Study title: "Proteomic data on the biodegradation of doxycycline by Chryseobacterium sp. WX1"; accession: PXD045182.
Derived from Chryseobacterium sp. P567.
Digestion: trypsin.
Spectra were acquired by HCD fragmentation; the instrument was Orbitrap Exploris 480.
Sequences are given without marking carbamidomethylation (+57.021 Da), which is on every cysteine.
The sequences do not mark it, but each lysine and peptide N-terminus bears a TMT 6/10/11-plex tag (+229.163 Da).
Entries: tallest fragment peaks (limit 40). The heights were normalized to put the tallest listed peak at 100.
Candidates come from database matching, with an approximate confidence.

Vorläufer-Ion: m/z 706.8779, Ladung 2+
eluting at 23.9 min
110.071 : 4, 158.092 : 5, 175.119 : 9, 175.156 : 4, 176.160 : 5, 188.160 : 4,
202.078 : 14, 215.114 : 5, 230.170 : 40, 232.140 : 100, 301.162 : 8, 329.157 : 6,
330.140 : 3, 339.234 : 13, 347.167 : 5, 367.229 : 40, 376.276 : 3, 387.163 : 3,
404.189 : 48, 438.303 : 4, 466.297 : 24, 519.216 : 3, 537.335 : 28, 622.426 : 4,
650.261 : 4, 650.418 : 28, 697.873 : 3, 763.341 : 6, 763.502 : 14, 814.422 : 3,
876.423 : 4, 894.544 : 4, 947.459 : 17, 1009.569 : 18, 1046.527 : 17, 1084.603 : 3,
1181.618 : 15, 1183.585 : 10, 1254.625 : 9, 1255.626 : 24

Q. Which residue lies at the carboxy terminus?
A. R (arginine).

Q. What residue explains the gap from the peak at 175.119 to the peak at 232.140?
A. The gap is 57.021, which matches glycine (G), residue mass 57.021.

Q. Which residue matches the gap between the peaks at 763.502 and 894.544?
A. The gap comes to 131.042. The residue that fits is methionine (M), residue mass 131.040.

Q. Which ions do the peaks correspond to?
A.
- y1 +R, 175.119
- y2 +G, 232.140
- y3 +N(+0.98), 347.167
- y4 +G, 404.189
- y5 +D, 519.216
- y6 +M, 650.261
- y7 +I, 763.341
- y8 +I, 876.423
- y9 +A, 947.459
- y10 +V, 1046.527
- b1 +H, 367.229
- b2 +V, 466.297
- b3 +A, 537.335
- b4 +I, 650.418
- b5 +I, 763.502
- b6 +M, 894.544
- b7 +D, 1009.569
- b9 +GN(+0.98), 1181.618
- y1-NH3, 158.092
- y2-NH3, 215.114
- y3-H2O, 329.157
- y3-NH3, 330.140
- y4-NH3, 387.163
- a1, 339.234
- a2, 438.303
- a4, 622.426
- precursor-H2O²⁺, 697.873
- immonium H, 110.071
- intact tag, 230.170

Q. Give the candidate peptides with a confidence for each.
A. HVAIIMDGN(+0.98)GR
How sure: high
Alternative assignments: n/a

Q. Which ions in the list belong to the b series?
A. b1, b2, b3, b4, b5, b6, b7 and b9.

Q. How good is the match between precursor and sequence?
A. -2.3 ppm, based on a calculated m/z of 706.8795.

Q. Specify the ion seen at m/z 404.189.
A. m/z 404.189 = y4; the last 4 residues (GNGR), charge 1+.